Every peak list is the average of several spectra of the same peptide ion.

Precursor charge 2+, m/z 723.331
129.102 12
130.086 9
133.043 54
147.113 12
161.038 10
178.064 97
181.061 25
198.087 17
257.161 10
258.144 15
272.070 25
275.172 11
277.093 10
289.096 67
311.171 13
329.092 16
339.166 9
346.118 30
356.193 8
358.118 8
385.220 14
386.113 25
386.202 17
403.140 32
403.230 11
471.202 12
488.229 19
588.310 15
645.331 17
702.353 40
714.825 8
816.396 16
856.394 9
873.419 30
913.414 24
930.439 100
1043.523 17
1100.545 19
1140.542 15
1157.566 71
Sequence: C[+57.0215]QGGLGGNGGGQQQK
Reliability: very strong
Modified residues: carbamidomethylation on C1
Monoisotopic mass: 1444.6477 Da
Order not fixed by the main ion series: C1-Q2, G11-Q12
Fragment annotation:
129.102 12 y1-H2O
130.086 9 y1-NH3
133.043 54 a1
147.113 12 y1
161.038 10 none
178.064 97 none
181.061 25 none
198.087 17 none
257.161 10 y2-H2O
258.144 15 y2-NH3
272.070 25 b2-NH3
275.172 11 y2
277.093 10 none
289.096 67 b2
311.171 13 none
329.092 16 b3-NH3
339.166 9 none
346.118 30 b3
356.193 8 internal QGGL
358.118 8 none
385.220 14 y3-H2O
386.113 25 b4-NH3
386.202 17 y3-NH3
403.140 32 b4
403.230 11 y3
471.202 12 none
488.229 19 none
588.310 15 y5
645.331 17 y6
702.353 40 y7
714.825 8 precursor-NH3(2+)
816.396 16 y8
856.394 9 y9-NH3
873.419 30 y9
913.414 24 y10-NH3
930.439 100 y10
1043.523 17 y11
1100.545 19 y12
1140.542 15 y13-NH3
1157.566 71 y13

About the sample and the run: Sample from Escherichia coli. The technique used to fragment the peptides was HCD.